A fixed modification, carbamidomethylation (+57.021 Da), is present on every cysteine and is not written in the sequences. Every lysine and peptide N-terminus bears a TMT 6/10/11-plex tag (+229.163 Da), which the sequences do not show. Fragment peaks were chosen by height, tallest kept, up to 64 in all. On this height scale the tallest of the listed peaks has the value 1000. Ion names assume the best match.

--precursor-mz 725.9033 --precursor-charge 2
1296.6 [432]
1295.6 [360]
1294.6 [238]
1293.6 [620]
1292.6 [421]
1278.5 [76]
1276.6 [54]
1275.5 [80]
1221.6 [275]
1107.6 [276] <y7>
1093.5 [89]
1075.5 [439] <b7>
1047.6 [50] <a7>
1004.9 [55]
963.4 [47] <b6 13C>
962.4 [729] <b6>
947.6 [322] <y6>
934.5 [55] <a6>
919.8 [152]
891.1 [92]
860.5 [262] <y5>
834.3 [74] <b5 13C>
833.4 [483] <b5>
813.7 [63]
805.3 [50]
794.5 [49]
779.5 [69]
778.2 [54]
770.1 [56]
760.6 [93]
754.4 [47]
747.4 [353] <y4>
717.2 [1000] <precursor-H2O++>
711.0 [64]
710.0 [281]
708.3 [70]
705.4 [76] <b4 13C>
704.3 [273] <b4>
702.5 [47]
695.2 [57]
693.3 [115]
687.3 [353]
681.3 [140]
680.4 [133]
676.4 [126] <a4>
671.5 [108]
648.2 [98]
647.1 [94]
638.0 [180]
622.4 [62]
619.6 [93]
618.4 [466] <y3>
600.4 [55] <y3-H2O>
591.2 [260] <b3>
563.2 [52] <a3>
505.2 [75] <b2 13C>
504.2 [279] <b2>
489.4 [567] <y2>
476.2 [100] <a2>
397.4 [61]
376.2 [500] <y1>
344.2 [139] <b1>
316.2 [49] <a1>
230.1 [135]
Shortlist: {"NCSIEEIK": 0.95}
Modified residues: only the fixed ones
Formula: C56[13C]8H109N13[15N]2O20S
Calculated mass: 1449.7903 Da
Matched intensity: 56%
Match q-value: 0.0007
From protein: Caspase activity and apoptosis inhibitor 1 (CAAP1, Q9H8G2)
Species: Homo sapiens

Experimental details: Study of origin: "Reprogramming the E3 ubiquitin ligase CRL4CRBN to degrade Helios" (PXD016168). Derived from Homo sapiens. Sample conditions: run type: fraction series; strain: Jurkat; material: cells; health: T-cell acute lymphoblastic leukemia cell line; time: 4 hours; tmt channels: vehicle (DMSO) x3, ALV1 1 µM, ALV2 1 µM; fraction: 5. The sample was digested using trypsin. Fragment spectra were generated by CID and measured on Orbitrap Fusion Lumos. The fragment scans are low resolution (about ±0.5 m/z).